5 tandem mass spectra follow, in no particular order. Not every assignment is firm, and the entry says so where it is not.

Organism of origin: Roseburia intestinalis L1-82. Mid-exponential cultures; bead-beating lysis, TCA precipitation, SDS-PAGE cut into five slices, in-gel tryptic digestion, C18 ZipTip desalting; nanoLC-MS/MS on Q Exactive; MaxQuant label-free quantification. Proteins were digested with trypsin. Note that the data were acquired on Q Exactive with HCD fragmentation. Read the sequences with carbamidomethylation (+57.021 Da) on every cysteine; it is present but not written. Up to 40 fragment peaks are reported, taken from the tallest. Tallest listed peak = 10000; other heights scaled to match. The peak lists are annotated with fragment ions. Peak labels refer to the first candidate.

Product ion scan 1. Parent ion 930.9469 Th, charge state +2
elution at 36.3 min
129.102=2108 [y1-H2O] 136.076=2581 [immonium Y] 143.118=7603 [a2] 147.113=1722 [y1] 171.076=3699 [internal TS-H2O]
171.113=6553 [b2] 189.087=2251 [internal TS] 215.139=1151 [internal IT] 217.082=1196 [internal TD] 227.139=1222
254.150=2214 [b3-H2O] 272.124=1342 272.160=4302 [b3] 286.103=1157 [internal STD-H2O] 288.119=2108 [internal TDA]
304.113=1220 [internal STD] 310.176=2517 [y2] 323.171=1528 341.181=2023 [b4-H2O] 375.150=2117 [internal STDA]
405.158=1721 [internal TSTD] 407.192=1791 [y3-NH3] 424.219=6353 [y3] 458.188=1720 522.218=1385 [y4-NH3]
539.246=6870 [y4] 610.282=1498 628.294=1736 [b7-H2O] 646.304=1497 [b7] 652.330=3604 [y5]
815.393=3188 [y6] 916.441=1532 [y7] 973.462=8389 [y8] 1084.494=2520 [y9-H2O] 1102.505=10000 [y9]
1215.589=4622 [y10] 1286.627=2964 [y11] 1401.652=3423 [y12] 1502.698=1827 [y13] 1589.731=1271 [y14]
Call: GITSTDAIEGTYLDNYK (almost certain)
Molecular formula: C81H125N19O31; Explained intensity: 94%; Protein's organism: Roseburia intestinalis; Observed mass: 1859.879 Da

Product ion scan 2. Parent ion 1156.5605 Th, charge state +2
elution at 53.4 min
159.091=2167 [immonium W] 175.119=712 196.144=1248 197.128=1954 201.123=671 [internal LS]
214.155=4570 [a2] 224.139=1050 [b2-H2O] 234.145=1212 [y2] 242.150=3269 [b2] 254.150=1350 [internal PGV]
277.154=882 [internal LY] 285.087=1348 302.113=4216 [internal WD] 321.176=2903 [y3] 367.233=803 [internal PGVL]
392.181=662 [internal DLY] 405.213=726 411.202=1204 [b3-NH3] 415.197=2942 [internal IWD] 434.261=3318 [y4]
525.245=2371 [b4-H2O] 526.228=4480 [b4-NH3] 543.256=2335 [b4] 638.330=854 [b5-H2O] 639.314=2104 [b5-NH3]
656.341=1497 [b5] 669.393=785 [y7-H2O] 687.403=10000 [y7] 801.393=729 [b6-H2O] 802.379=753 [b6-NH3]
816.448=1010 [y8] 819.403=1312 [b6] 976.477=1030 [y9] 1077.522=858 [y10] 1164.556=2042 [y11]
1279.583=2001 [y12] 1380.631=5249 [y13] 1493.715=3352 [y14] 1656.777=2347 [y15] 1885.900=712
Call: QIWDLYITDSTCEPGVLSSK (almost certain)
Molecular formula: C102H158N24O35S; Explained intensity: 92%; Protein's organism: Roseburia intestinalis; Observed mass: 2311.106 Da

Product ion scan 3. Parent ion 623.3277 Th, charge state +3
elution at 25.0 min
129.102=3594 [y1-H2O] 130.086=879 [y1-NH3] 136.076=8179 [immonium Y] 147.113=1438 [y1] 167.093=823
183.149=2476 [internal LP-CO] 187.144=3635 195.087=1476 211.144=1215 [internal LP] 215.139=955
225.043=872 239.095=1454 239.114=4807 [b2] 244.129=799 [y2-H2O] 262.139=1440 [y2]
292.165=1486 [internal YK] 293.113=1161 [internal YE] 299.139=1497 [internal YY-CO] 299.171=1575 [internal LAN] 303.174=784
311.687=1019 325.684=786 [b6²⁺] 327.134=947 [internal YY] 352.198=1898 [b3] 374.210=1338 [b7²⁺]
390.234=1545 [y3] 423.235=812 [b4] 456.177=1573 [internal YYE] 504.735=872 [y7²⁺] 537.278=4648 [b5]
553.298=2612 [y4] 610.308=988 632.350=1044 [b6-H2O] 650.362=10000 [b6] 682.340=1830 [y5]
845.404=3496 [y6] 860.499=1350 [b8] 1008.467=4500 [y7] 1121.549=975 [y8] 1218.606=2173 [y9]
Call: THLANLPIYYEYKDK (almost certain)
Molecular formula: C88H130N20O25; Explained intensity: 86%; Protein's organism: Roseburia intestinalis; Observed mass: 1866.961 Da

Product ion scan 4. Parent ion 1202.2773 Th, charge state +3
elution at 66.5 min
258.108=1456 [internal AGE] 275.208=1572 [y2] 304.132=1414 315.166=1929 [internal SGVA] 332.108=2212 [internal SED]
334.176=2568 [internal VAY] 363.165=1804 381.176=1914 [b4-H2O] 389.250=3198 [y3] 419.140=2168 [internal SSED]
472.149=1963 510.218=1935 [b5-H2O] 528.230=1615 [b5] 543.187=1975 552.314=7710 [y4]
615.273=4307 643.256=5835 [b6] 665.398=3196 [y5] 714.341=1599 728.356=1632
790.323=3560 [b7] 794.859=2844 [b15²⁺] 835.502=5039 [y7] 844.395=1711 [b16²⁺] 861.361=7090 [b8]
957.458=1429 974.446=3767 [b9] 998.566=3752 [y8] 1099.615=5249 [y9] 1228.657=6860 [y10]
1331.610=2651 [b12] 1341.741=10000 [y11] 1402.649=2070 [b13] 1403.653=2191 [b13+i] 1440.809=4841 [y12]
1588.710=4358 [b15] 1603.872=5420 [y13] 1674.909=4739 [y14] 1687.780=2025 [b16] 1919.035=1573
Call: [Gln->pyro-Glu]-QLSSEDFALKNDAGEVSGVAYVLETYGLIYNKK (about even); or [Gln->pyro-Glu]-QLSSEDFALKNDAGEVSGVAYVLETYGIIYNKK (about even)
The I/L forms fit the peaks equally well.
Observed mass: 3603.810 Da

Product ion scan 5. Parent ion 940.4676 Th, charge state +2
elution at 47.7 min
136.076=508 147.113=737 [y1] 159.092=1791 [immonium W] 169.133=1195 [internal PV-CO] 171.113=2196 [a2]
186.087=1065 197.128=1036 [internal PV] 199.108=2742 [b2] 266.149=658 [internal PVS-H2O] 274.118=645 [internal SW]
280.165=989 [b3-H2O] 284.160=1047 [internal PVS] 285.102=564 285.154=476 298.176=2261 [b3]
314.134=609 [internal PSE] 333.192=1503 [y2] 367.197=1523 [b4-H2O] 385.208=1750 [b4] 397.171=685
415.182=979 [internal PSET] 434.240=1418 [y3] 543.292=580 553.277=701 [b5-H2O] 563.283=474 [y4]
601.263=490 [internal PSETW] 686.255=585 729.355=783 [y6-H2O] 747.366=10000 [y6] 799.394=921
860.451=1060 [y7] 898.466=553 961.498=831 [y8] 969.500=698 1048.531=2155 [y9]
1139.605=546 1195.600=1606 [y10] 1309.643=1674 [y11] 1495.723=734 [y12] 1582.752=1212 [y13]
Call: TPVSWNFSTIPSETWK (almost certain)
Molecular formula: C88H126N20O26; Explained intensity: 86%; Protein's organism: Roseburia intestinalis; Observed mass: 1878.921 Da